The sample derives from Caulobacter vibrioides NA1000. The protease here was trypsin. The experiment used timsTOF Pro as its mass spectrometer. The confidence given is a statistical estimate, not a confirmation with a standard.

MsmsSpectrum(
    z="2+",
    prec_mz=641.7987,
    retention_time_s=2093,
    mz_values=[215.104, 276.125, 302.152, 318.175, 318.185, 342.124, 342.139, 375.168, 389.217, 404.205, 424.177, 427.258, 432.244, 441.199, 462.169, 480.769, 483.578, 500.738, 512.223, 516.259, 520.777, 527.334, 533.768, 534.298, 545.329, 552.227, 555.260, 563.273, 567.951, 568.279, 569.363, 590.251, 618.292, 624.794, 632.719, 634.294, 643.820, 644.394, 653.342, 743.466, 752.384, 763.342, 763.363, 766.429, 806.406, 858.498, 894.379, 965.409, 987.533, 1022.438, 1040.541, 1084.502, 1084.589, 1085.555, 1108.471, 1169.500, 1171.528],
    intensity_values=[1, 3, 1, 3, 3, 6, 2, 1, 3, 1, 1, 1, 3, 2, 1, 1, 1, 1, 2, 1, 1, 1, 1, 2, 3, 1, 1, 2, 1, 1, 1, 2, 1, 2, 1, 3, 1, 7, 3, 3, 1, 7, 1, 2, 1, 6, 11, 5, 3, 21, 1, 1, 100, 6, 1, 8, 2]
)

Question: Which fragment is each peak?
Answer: 634.294: y5, 763.342: y6 +E, 894.379: y7 +M, 965.409: y8 +A, 1022.438: y9 +G, 1169.500: y10 +F, 318.185: b3 +IFG, 389.217: b4 +A, 1108.471: b10

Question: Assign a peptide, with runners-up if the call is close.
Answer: IFGAMEAC[Carbamidomethyl]IDR
Est. probability: 99%